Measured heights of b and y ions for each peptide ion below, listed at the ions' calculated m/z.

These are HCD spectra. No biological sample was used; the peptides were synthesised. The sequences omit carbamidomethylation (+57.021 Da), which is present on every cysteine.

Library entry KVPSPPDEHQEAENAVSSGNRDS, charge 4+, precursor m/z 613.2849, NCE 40
106.05 14 y1
228.17 12 b2
377.18 3 y3
412.26 4 b4
491.22 4 y4
520.24 4 b14 3+
548.24 24 y5
622.80 4 b11 2+
635.27 35 y6
658.32 7 b12 2+
722.31 100 y7
722.84 8 b13 2+
779.86 6 b14 2+
821.37 10 y8
892.41 3 y9

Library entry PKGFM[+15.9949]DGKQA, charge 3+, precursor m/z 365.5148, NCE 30
218.11 84 y2
226.15 100 b2
283.18 42 b3
333.15 8 y6 2+
346.21 37 y3
346.66 24 b6 2+
375.17 9 b7 2+
403.23 70 y4
430.24 29 b4
439.22 40 b8 2+
499.24 27 y9 2+
518.26 89 y5
577.28 18 b5
665.29 8 y6
692.31 14 b6
749.33 30 b7
877.42 17 b8

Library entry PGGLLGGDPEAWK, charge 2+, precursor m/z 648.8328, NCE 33
147.11 32 y1
155.08 27 b2
212.10 75 b3
325.19 88 b4
333.19 29 y2
404.23 17 y3
438.27 22 b5
486.74 3 y9 2+
533.27 4 y4
630.32 100 y5
667.34 29 b8
745.35 5 y6
802.37 13 y7
859.39 84 y8
893.44 7 b10
964.47 11 b11
972.48 47 y9
1085.56 4 y10
1142.58 9 y11
1199.61 18 y12

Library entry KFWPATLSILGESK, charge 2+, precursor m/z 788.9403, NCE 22
147.11 2 y1
234.14 18 y2
276.17 17 b2
420.21 8 y4
462.25 56 b3
533.29 3 y5
558.32 9 y11 2+
630.34 2 b5
651.36 49 y12 2+
724.89 11 y13 2+
733.41 8 y7
844.47 3 b7
846.49 3 y8
947.54 5 y9
1044.59 3 b9
1115.63 100 y11
1157.67 6 b10
1301.71 27 y12
1343.74 11 b12
1448.78 24 y13

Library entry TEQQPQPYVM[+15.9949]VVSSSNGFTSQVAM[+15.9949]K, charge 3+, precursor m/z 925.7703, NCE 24
231.10 19 b2
294.15 30 y2
359.16 30 b3
365.19 44 y3
464.25 23 y4
487.21 92 b4
679.34 32 y6
680.31 31 y13 2+
712.33 100 b6
780.39 42 y7
972.44 21 b8
984.48 64 y9
1032.49 53 y19 2+
1071.51 39 b9
1098.52 41 y10
1145.05 79 y21 2+
1185.56 35 y11
1218.55 19 b10
1272.59 47 y12
1359.62 78 y13
1416.68 23 b12
1458.69 31 y14